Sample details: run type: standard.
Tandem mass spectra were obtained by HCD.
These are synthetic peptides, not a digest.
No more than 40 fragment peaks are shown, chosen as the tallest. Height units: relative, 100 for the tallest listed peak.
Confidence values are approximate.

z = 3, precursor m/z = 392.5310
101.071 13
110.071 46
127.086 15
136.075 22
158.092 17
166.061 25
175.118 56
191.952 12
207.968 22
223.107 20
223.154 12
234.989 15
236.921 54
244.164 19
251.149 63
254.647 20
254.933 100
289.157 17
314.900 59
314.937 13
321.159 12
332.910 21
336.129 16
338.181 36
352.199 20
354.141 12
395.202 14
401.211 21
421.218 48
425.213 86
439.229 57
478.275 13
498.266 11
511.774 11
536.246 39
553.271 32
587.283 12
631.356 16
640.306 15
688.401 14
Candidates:
  IHTSPSQSYR (firm, 99%)
Bonds covered: 8 of 9
Stretches of unproven order: I1-H2
Assignments: 101.071 (immonium Q) | 110.071 (immonium H) | 136.075 (immonium Y) | 158.092 (y1-NH3) | 175.118 (y1) | 223.154 (a2) | 251.149 (b2) | 321.159 (y2-NH3) | 338.181 (y2) | 352.199 (b3) | 421.218 (b4-H2O) | 425.213 (y3) | 439.229 (b4) | 536.246 (y4-NH3) | 553.271 (y4) | 640.306 (y5)